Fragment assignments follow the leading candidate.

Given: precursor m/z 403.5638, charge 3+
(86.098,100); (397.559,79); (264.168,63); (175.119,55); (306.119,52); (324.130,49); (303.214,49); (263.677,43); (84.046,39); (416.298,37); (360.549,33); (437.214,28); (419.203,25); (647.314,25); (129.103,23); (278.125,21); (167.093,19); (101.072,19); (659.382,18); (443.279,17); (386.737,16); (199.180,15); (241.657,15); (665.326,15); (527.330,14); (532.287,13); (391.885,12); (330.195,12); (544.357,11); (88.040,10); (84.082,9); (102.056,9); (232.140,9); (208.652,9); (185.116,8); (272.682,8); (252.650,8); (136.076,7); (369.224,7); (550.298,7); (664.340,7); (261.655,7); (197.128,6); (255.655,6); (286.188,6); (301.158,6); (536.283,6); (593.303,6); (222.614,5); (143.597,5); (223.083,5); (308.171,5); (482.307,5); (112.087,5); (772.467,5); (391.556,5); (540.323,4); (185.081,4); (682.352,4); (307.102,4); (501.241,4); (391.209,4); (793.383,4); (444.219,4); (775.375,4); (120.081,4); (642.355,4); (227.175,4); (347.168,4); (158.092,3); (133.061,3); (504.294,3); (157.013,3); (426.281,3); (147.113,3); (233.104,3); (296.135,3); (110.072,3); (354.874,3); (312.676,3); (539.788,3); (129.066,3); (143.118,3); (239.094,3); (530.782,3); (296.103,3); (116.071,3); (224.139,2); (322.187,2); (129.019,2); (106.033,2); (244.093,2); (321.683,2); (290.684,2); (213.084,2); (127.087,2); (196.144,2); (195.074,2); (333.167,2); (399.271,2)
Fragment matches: 175.119 y1 +R; 303.214 y2 +K; 416.298 y3 +L; 208.652 y3(2+); 544.357 y4 +Q; 272.682 y4(2+); 659.382 y5 +D; 330.195 y5(2+); 772.467 y6 +L; 386.737 y6(2+); 443.279 y7(2+) +L; 540.323 y8(2+) +H(cam); 360.549 y8(3+); 324.130 b2 +EH(cam); 437.214 b3 +L; 550.298 b4 +L; 665.326 b5 +D; 333.167 b5(2+); 793.383 b6 +Q; 158.092 y1-NH3; 286.188 y2-NH3; 143.597 y2-NH3(2+); 399.271 y3-NH3; 527.330 y4-NH3; 264.168 y4-NH3(2+); 642.355 y5-NH3; 321.683 y5-NH3(2+); 306.119 b2-H2O; 419.203 b3-H2O; 532.287 b4-H2O; 647.314 b5-H2O; 775.375 b6-H2O; 102.056 a1; 296.135 a2; 397.559 precursor-H2O(3+); 199.180 int. LL-CO; 227.175 int. LL; 244.093 int. DQ; 308.171 int. H(cam)L; 536.283 int. H(cam)LLD; 84.046 immonium E-H2O; 84.082 immonium K-NH3; 86.098 immonium L/I; 88.040 immonium D; 101.072 immonium Q; 110.072 immonium H; 112.087 immonium R-NH3
Putative IDs:
1. EH(cam)LLDQLKR: 80%
2. E(cam)HLLDQLKR: 5%
3. (cam)-EHLLDQLKR: 5%
Protein: Kinesin-like protein KIF11 (KIF11, P52732) | Position in protein: 945-953

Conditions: The sample was sourced from Homo sapiens. Sample conditions: strain: HepG2; material: cells; genotype: overexpression of Flag/SBP-tagged PHF2; extract: anti-Flag affinity pull-down; treatment: bait: Flag/SBP-PHF2. Protease used: trypsin. Acquired on Q Exactive with HCD.